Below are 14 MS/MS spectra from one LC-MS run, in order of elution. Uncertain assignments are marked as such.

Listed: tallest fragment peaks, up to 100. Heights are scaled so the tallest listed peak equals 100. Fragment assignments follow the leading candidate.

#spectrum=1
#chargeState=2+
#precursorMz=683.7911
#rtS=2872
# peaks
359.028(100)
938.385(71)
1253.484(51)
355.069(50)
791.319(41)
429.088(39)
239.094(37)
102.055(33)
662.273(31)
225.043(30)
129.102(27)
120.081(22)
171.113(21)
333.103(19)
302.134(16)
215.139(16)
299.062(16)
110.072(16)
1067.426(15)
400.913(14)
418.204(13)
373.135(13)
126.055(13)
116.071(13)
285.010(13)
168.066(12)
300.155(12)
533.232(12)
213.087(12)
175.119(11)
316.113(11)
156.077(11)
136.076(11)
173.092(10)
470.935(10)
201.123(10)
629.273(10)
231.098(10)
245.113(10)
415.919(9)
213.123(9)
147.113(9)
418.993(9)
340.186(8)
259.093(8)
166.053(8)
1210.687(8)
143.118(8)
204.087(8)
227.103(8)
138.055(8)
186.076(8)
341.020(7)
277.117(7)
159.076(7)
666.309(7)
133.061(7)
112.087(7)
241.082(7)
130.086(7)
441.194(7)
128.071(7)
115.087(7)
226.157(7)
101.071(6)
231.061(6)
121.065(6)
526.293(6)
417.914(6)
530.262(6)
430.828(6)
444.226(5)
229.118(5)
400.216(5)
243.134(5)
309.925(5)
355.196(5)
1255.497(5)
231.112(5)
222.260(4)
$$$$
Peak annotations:
418.204  y4
533.232  y5 +D
662.273  y6 +E
791.319  y7 +E
938.385  y8 +F
1067.426  y9 +E
1253.484  y11 +GE
171.113  b2 +LG
300.155  b3 +E
143.118  a2
316.113  internal-GEE
102.055  imm E
112.087  imm R-NH3
120.081  imm F
Best candidate: LGEEFEEDRADG [near certain, 99%]
Matched intensity: 30%; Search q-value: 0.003

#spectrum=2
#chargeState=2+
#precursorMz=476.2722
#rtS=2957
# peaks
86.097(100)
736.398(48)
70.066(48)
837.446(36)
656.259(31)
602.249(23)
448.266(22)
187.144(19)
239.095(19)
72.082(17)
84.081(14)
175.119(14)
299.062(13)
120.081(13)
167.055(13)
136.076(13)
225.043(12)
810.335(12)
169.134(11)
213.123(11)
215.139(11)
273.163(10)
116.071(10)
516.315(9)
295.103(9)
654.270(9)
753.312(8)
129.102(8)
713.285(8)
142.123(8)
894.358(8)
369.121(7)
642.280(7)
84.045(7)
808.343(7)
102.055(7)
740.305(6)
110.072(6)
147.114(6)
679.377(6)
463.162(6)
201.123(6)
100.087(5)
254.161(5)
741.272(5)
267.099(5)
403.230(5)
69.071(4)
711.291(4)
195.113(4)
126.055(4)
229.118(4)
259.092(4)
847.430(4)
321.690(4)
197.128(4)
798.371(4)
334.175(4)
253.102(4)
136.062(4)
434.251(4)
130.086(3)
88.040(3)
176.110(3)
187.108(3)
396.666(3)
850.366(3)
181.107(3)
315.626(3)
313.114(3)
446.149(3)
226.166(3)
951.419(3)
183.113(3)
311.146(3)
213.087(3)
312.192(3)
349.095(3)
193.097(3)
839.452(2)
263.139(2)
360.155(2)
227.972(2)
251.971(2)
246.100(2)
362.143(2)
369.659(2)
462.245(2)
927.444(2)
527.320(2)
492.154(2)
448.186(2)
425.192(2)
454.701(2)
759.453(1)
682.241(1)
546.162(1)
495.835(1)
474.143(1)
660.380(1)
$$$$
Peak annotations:
175.119  y1 +R
403.230  y3 +VE
516.315  y4 +L
679.377  y5 +Y
736.398  y6 +G
837.446  y7 +T
215.139  b2 +IT
197.128  b2-H2O
187.144  a2
334.175  internal-GYL
72.082  imm V
84.045  imm E-H2O
86.097  imm L/I
102.055  imm E
136.076  imm Y
Best candidate: ITGYLVER picked at isotope +1 [near certain, 99%]
Matched intensity: 36%; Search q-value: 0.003

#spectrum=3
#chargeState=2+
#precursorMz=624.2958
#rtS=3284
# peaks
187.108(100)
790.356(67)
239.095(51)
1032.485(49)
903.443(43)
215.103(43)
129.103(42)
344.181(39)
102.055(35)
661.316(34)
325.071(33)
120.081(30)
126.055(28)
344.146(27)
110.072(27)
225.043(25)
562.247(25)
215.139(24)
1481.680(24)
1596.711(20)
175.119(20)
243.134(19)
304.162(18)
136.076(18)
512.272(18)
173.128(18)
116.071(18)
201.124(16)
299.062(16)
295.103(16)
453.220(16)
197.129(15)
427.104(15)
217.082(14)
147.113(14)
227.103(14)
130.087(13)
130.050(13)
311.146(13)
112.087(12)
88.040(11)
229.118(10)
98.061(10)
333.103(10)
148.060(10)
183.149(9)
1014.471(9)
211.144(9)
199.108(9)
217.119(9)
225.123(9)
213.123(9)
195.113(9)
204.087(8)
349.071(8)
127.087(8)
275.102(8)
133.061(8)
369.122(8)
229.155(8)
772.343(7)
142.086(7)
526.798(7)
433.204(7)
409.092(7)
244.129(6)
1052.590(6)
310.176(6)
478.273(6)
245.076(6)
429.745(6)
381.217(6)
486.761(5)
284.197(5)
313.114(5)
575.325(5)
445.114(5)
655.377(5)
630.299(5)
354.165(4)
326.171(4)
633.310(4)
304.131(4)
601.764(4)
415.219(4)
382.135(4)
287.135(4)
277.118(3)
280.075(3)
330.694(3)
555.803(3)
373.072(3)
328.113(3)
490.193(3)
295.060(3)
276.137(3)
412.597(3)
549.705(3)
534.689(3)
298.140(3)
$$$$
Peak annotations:
175.119  y1 +R
304.162  y2 +E
433.204  y3 +E
562.247  y4 +E
661.316  y5 +V
790.356  y6 +E
903.443  y7 +I
1032.485  y8 +E
215.103  b2 +DV
344.146  b3 +E
287.135  y2-NH3
772.343  y6-H2O
1014.471  y8-H2O
88.040  a1
187.108  a2
102.055  imm E
112.087  imm R-NH3
Best candidate: DVEIEVEEER picked at isotope +1 [near certain, 99%]
Matched intensity: 35%; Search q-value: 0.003

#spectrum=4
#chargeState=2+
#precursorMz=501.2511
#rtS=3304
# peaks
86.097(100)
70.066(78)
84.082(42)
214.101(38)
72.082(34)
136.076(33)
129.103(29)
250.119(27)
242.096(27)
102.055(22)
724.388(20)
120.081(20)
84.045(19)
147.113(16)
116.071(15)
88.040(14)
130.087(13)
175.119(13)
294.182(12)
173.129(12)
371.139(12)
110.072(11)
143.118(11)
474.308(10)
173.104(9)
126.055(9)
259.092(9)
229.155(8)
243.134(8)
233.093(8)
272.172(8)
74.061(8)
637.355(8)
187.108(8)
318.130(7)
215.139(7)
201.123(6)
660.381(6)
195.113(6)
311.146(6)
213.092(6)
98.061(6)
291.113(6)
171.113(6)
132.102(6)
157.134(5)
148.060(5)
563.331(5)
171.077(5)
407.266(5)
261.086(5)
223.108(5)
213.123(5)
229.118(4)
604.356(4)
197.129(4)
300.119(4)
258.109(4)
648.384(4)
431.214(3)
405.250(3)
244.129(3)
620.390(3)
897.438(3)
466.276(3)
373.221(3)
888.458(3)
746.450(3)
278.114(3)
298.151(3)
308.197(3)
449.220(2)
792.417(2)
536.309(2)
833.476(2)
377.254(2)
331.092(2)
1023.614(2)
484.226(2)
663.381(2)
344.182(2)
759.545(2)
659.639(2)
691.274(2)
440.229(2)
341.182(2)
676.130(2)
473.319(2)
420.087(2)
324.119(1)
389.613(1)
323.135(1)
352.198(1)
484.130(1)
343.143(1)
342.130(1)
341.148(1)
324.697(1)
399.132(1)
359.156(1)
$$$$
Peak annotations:
147.113  y1 +K
294.182  y2 +F
407.266  y3 +L
536.309  y4 +E
637.355  y5 +T
724.388  y6 +S
278.114  b2 +NY
129.103  y1-H2O
130.087  y1-NH3
261.086  b2-NH3
250.119  a2
300.119  internal-STE-H2O
318.130  internal-STE
344.182  internal-TEL
431.214  internal-STEL
74.061  imm T
84.045  imm E-H2O
84.082  imm K-NH3
86.097  imm L/I
102.055  imm E
120.081  imm F
136.076  imm Y
Best candidate: NYSTELFK [very likely, 95%]
Matched intensity: 43%; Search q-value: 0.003

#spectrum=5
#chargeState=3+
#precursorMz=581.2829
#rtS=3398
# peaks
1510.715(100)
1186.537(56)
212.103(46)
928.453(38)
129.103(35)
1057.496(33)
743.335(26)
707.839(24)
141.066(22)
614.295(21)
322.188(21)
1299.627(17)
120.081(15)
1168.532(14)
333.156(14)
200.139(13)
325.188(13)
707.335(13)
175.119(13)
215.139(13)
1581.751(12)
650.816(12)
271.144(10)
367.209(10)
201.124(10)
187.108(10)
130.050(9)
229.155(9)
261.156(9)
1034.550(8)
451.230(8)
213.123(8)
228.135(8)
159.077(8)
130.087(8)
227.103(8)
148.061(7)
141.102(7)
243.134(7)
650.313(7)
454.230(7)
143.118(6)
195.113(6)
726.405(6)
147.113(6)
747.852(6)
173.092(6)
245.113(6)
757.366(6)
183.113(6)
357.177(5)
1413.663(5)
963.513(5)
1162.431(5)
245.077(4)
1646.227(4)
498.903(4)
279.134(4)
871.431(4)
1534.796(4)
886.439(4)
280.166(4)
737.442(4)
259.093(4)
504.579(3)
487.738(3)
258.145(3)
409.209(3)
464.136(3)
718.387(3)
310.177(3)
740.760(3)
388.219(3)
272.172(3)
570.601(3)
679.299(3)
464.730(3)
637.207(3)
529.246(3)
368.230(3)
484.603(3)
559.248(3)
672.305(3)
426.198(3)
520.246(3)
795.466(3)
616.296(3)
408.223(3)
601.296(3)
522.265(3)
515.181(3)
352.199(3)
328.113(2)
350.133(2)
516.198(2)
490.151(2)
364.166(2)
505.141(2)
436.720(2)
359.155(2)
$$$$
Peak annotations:
175.119  y1 +R
322.188  y2 +F
451.230  y3 +E
614.295  y4 +Y
743.335  y5 +E
871.431  y6 +K
928.453  y7 +G
464.730  y7^2
1057.496  y8 +E
529.246  y8^2
1186.537  y9 +E
1299.627  y10 +L
650.313  y10^2
1413.663  y11 +N
707.335  y11^2
1510.715  y12 +P
1581.751  y13 +A
159.077  b2 +GT
520.246  y8-H2O^2
1168.532  y9-H2O
141.066  b2-H2O
212.103  b3-H2O
173.092  internal-TA
200.139  internal-NL-CO
215.139  internal-LE-CO
228.135  internal-NL
243.134  internal-LE
258.145  internal-KE
259.093  internal-EE
325.188  internal-PNL
357.177  internal-NLE
454.230  internal-PNLE
120.081  imm F
650.816  y10^2 13C
707.839  y11^2 13C
Best candidate: GTAPNLEEGKEYEFR picked at isotope +2 [near certain, 99%]
Matched intensity: 64%; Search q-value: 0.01

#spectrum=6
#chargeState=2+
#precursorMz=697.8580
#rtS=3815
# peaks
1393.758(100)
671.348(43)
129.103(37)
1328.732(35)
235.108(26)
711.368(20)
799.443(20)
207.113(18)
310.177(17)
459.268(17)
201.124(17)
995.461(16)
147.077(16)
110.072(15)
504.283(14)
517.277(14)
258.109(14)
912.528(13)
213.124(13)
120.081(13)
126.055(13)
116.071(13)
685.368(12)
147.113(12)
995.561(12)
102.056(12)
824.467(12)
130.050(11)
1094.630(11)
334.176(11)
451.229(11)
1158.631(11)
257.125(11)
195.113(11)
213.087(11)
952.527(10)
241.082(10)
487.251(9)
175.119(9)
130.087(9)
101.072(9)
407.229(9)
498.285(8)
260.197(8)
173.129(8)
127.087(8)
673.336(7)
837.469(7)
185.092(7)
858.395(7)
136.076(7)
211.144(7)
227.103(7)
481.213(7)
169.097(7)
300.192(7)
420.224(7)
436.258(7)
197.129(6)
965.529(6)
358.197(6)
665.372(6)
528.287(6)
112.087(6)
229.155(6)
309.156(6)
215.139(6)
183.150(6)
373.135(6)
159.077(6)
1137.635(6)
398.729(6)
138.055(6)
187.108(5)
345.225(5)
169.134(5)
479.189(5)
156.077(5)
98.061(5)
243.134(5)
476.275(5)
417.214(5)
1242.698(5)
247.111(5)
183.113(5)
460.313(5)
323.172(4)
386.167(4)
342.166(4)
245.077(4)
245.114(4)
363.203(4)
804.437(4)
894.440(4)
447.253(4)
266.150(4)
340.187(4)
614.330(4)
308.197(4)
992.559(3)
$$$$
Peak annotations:
175.119  y1 +R
345.225  y3 +LG
858.395  y8
995.461  y9 +H
201.124  b2 +SL
300.192  b3 +V
183.113  b2-H2O
173.129  a2
110.072  imm H
112.087  imm R-NH3
Best candidate: SLVVHADPDDLGR picked at isotope +1 [toss-up, 45%] / another sequence or form [toss-up, 55%]

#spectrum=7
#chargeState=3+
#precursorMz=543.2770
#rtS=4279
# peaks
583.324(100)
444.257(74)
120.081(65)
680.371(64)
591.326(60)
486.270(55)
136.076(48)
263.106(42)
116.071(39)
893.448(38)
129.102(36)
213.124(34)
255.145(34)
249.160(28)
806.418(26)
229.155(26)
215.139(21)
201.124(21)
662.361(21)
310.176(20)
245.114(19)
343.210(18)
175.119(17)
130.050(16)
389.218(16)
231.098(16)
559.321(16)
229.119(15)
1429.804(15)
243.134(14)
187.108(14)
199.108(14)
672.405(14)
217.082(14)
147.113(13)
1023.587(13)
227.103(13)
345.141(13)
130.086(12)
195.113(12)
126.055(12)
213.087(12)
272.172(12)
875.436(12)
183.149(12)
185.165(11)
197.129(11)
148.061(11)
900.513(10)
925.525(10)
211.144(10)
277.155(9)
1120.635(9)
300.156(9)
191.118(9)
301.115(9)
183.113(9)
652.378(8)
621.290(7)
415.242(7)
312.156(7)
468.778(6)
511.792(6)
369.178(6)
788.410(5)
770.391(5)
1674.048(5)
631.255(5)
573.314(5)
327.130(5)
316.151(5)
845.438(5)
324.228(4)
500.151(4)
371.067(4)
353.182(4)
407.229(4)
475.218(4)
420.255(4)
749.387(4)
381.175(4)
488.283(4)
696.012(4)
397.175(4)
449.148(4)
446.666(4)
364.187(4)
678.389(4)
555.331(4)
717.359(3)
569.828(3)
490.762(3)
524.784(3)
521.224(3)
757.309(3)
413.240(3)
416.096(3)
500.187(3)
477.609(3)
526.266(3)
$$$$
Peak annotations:
175.119  y1 +R
272.172  y2 +P
343.210  y3 +A
444.257  y4 +T
591.326  y5 +F
662.361  y6 +A
749.387  y7 +S
806.418  y8 +G
893.448  y9 +S
277.155  b2 +LY
364.187  b3 +S
621.290  b5 +EQ
255.145  y2-NH3
573.314  y5-H2O
788.410  y8-H2O
875.436  y9-H2O
475.218  b4-H2O
249.160  a2
327.130  internal-SEQ-H2O
345.141  internal-SEQ
120.081  imm F
136.076  imm Y
Best candidate: LYSEQLSGSAFTAPR picked at isotope +1 [near certain, 99%]
Matched intensity: 34%; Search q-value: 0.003

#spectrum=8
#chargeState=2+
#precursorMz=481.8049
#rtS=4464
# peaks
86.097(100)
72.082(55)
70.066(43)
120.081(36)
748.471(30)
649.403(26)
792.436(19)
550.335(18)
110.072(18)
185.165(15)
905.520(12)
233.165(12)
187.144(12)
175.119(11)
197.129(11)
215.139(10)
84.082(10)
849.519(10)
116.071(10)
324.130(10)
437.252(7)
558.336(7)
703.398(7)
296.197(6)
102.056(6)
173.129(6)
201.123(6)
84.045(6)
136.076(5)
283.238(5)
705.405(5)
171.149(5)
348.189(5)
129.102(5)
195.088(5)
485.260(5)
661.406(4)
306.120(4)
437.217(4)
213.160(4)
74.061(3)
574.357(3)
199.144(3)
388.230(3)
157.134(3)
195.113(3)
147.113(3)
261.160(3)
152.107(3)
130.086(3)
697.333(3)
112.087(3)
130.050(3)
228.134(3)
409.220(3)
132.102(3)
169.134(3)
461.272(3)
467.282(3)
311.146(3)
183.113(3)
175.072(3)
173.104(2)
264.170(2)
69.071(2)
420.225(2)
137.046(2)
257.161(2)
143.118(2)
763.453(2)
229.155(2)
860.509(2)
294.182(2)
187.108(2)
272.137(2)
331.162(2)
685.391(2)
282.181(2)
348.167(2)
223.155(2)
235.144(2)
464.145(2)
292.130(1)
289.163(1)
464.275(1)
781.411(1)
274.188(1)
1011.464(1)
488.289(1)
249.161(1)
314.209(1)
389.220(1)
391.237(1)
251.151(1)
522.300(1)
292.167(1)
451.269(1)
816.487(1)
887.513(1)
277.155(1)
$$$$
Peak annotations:
175.119  y1 +R
274.188  y2 +V
437.252  y3 +Y
550.335  y4 +I
649.403  y5 +V
748.471  y6 +V
849.519  y7 +T
215.139  b2 +LT
314.209  b3 +V
257.161  y2-NH3
420.225  y3-NH3
197.129  b2-H2O
296.197  b3-H2O
187.144  a2
171.149  internal-VV-CO
173.129  internal-TV-CO
183.113  internal-TV-H2O
185.165  internal-VI-CO
199.144  internal-VV
201.123  internal-TV
213.160  internal-VI
249.161  internal-IY-CO
277.155  internal-IY
72.082  imm V
74.061  imm T
86.097  imm L/I
112.087  imm R-NH3
136.076  imm Y
Best candidate: LTVVIYVR [near certain, 99%]
Matched intensity: 51%; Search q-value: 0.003

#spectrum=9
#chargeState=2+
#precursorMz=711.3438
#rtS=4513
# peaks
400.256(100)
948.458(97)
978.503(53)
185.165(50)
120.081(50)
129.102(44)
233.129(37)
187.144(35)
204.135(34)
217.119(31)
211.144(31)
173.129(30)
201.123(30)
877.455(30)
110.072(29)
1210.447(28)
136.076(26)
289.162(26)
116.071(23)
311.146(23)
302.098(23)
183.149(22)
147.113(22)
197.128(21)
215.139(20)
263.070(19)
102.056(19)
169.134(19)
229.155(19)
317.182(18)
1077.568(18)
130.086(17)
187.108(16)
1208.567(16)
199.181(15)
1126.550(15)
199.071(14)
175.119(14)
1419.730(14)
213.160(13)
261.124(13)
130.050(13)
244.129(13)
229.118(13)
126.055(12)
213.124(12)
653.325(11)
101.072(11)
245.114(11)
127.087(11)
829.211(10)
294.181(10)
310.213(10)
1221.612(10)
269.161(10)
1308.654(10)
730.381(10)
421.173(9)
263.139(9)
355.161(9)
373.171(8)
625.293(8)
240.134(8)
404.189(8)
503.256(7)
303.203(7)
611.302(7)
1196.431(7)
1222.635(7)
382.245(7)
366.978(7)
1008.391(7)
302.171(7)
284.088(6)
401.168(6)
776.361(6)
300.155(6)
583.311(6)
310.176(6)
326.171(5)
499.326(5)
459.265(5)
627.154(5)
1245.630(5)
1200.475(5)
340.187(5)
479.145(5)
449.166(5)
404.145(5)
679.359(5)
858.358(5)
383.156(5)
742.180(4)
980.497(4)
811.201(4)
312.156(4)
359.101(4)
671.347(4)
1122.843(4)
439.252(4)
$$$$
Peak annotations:
147.113  y1 +K
204.135  y2 +G
303.203  y3 +V
400.256  y4 +P
499.326  y5 +V
263.070  b2 +M[Oxidation]D
479.145  b4 +TD
129.102  y1-H2O
130.086  y1-NH3
187.108  y2-NH3
382.245  y4-H2O
199.071  b2-CH4SO
858.358  b8-CH4SO
Best candidate: M[Oxidation]DTDSGLWVPVGK picked at isotope +1 [very likely, 90%]
Matched intensity: 18%; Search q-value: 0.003; Protein: Unc-22p (unc-22_3, A0A922HSS9)

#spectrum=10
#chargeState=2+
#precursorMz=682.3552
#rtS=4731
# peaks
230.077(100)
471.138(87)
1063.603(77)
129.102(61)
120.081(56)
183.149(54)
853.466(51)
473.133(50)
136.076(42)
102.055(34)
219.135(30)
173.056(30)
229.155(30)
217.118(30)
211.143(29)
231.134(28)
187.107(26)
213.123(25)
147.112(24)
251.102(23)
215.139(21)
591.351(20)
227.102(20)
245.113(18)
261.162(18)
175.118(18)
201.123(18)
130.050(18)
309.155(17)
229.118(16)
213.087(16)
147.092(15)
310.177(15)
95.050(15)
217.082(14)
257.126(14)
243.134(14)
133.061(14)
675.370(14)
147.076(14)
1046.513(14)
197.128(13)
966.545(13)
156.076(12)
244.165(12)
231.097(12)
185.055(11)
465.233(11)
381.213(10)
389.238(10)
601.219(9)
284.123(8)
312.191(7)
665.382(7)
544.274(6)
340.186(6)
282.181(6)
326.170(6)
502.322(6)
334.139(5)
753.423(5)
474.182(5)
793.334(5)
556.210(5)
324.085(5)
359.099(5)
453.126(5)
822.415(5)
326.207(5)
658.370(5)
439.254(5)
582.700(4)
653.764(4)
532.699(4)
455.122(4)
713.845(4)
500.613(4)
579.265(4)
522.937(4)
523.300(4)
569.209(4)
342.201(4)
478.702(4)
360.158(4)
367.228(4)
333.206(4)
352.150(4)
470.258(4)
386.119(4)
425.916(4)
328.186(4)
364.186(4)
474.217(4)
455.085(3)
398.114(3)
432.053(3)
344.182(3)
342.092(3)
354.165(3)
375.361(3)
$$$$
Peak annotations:
147.112  y1 +K
389.238  y3 +IE
502.322  y4 +I
665.382  y5 +Y
853.466  y7 +TS
966.545  y8 +I
1063.603  y9 +P
173.056  b2 +DG
230.077  b3 +G
129.102  y1-H2O
523.300  y9-H2O^2
282.181  internal-API
312.191  internal-PIT
334.139  internal-TSY-H2O
352.150  internal-TSY
364.186  internal-SYI
465.233  internal-ITSY
675.370  internal-PITSYI
102.055  imm E
136.076  imm Y
Best candidate: DGGAPITSYIIEK [near certain, 99%]
Matched intensity: 33%; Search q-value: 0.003; Protein: non-specific serine/threonine protein kinase (RDWZM_003713, A0A9Q0MFK0)

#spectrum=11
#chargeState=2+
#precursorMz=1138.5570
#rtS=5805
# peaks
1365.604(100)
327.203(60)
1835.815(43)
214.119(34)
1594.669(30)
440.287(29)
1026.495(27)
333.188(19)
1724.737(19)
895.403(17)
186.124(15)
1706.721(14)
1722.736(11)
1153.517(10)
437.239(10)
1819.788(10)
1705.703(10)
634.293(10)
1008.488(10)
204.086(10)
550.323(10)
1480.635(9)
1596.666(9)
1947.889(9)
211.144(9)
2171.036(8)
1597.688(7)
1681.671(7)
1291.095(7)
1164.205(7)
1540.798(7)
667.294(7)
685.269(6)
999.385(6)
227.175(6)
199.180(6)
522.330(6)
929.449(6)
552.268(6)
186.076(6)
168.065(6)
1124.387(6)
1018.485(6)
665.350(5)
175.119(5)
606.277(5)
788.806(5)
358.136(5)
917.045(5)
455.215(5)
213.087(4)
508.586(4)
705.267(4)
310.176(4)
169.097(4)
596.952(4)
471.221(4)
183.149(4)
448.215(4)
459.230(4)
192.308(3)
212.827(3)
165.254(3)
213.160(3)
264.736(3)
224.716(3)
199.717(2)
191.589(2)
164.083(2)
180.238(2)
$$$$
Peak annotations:
175.119  y1 +R
333.188  y3 +SA
448.215  y4 +D
634.293  y5 +W
1153.517  y9
1365.604  y11 +PD
1480.635  y12 +D
1594.669  y13 +N
1722.736  y14 +Q
1835.815  y15 +I
214.119  b2 +NV
327.203  b3 +I
440.287  b4 +I
1705.703  y14-NH3
310.176  b3-NH3
186.124  a2
199.180  internal-II-CO
213.087  internal-DP
213.160  internal-VI
227.175  internal-II
358.136  internal-QND
471.221  internal-IQND
Best candidate: NVIIIQNDPDYQEVWDSAR picked at isotope +1 [near certain, 99%]
Matched intensity: 56%; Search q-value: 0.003

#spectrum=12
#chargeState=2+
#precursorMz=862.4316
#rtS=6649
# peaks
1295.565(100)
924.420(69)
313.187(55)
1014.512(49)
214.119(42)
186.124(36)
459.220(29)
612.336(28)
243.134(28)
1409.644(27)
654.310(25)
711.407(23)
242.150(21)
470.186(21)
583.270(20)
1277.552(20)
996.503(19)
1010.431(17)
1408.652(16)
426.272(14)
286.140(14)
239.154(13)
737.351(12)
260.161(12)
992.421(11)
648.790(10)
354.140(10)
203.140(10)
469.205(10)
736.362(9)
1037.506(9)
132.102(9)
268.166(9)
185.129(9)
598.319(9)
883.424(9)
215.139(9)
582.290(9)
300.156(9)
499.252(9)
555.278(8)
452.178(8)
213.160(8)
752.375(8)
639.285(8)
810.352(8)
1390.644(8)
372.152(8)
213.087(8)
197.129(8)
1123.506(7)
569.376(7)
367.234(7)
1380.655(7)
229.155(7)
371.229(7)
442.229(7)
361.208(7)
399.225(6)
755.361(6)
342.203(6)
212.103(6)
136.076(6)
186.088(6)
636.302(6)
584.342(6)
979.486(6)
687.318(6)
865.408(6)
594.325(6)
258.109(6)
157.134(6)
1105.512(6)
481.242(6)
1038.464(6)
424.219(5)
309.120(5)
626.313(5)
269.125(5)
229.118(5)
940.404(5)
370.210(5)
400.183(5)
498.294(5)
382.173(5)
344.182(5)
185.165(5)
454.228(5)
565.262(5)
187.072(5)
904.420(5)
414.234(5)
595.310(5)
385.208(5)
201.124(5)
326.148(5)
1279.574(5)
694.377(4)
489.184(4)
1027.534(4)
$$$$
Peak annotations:
132.102  y1 +L
203.140  y2 +A
187.072  b2 +EG
258.109  b3 +A
372.152  b4 +N
469.205  b5 +P
810.352  b8 +GFH
1010.431  b10 +EA
1295.565  b13 +IGD
1408.652  b14 +L
185.129  y2-H2O
354.140  b4-H2O
452.178  b5-NH3
992.421  b10-H2O
1105.512  b11-H2O
1277.552  b13-H2O
639.285  b13-H2O^2
1390.644  b14-H2O
1380.655  a14
242.150  internal-AIG
269.125  internal-NPG
286.140  internal-IGD
342.203  internal-DLI
399.225  internal-IGDL
1409.644  b14 13C
Best candidate: EGANPGFHEAIGDLIAL [toss-up, 50%] / EGANPGFHEAIGDLLAL [toss-up, 50%]
I/L variants: identical fragment masses.

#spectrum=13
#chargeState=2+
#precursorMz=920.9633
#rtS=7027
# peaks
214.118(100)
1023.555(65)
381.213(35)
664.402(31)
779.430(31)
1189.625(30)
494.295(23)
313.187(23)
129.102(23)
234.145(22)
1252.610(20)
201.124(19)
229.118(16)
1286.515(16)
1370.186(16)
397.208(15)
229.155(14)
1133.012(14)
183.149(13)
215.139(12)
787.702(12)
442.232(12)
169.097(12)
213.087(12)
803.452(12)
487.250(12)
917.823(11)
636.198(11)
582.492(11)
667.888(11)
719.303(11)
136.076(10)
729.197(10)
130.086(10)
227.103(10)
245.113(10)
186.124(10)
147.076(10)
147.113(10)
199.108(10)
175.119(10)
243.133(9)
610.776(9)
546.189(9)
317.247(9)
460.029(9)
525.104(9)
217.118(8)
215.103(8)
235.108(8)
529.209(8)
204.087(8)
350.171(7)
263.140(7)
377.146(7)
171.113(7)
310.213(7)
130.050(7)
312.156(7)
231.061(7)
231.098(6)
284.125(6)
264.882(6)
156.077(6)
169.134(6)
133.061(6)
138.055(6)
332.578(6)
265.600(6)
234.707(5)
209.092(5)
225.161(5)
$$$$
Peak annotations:
147.113  y1 +K
234.145  y2 +S
381.213  y3 +F
494.295  y4 +I
664.402  y6 +GI
779.430  y7 +N[Deamidated]
1023.555  y9 +PF
1252.610  y11 +DN
214.118  b2 +VN
313.187  b3 +V
442.232  b4 +E
129.102  y1-H2O
130.086  y1-NH3
217.118  y2-NH3
186.124  a2
171.113  internal-GI
201.124  internal-VE-CO
229.118  internal-VE
235.108  internal-FS
377.146  internal-FDN
Best candidate: VNVEFDNPFN[Deamidated]GIIFSK [near certain, 99%]
Matched intensity: 49%; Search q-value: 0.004; Protein: ZP domain-containing protein (RDWZM_007025, A0A9Q0RMB2)

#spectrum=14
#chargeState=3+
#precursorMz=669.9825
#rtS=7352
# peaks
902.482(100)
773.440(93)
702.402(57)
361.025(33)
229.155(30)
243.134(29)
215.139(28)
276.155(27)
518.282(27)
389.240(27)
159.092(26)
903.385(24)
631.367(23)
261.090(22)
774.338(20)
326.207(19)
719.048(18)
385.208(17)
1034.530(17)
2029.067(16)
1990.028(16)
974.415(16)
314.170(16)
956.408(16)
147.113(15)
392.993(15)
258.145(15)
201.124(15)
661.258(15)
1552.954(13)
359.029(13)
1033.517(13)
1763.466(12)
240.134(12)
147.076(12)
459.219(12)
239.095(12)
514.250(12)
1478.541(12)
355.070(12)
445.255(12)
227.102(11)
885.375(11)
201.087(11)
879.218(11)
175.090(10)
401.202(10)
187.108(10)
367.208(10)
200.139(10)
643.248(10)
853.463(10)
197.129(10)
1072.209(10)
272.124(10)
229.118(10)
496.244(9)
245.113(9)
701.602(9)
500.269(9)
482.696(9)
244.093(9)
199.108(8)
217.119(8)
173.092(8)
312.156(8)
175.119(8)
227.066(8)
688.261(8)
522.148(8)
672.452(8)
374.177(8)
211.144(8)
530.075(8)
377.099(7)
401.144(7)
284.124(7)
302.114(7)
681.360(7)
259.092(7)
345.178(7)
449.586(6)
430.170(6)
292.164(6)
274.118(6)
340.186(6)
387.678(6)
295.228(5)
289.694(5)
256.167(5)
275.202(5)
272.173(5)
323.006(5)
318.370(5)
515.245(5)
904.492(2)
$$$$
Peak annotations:
147.113  y1 +K
276.155  y2 +E
389.240  y3 +L
518.282  y4 +E
631.367  y5 +L
702.402  y6 +A
773.440  y7 +A
902.482  y8 +E
1033.517  y9 +M
244.093  b2 +QD
430.170  b3 +W
661.258  b6 +SSG
774.338  b7 +L
903.385  b8 +E
974.415  b9 +A
258.145  y2-H2O
500.269  y4-H2O
227.066  b2-NH3
643.248  b6-H2O
885.375  b8-H2O
956.408  b9-H2O
173.092  internal-EA-CO
201.087  internal-EA
215.139  internal-LE-CO
243.134  internal-LE
256.167  internal-AAL
261.090  internal-ME
272.124  internal-EAA
274.118  internal-WS
302.114  internal-DW
314.170  internal-LEA
345.178  internal-SSGL
385.208  internal-EAAL
159.092  imm W
1034.530  y9 13C
Best candidate: QDWSSGLEAMEAALELEK picked at isotope +1 [near certain, 99%]
Matched intensity: 54%; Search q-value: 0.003

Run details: Commercial skin prick test solutions and allergy vaccines for dust mite allergy sold in India were profiled by shotgun proteomics to check their allergen and protein content. The sample: extract: tryptic digest. Protease: trypsin. Instrument | Q Exactive.